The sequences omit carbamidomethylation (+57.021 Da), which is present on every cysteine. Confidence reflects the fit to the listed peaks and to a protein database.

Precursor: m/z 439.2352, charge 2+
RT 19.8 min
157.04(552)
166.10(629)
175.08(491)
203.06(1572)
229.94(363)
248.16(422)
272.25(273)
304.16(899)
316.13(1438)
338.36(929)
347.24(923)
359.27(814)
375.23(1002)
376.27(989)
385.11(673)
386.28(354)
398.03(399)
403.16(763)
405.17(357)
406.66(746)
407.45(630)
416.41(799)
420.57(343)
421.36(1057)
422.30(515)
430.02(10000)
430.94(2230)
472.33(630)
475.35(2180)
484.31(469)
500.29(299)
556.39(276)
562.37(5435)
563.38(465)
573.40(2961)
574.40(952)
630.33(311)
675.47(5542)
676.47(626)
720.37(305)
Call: SDLSVQTK, very high
PTMs: none | Elemental formula: C36H64N10O15 | Precursor error: +0.7 ppm | Bonds covered: 5 of 7 | Residues whose order the peaks leave open: S1-D2, T7-K8
Ions assigned: {"248.16": "y2 +TK", "376.27": "y3 +Q", "475.35": "y4 +V", "562.37": "y5 +S", "675.47": "y6 +L", "338.36": "y6(2+)", "203.06": "b2 +SD", "316.13": "b3 +L", "403.16": "b4 +S", "630.33": "b6 +VQ", "359.27": "y3-NH3", "484.31": "b5-H2O", "175.08": "a2", "375.23": "a4", "430.02": "parent-H2O(2+)", "563.38": "y5 M+1", "676.47": "y6 M+1"}

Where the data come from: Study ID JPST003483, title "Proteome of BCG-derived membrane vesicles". The analysed material came from Mycobacterium tuberculosis variant bovis BCG. Vesicle proteins (10 µg) separated by 12% SDS-PAGE, Coomassie stained, 4 gel pieces per lane excised, reduced, alkylated, trypsin in-gel digested; nanoLC-MS/MS on Orbitrap Velos Pro with Advance UHPLC. Digest: trypsin. The measurements were made on LTQ Orbitrap Velos Pro. Fragments were measured at unit resolution, so match them within 0.5 m/z.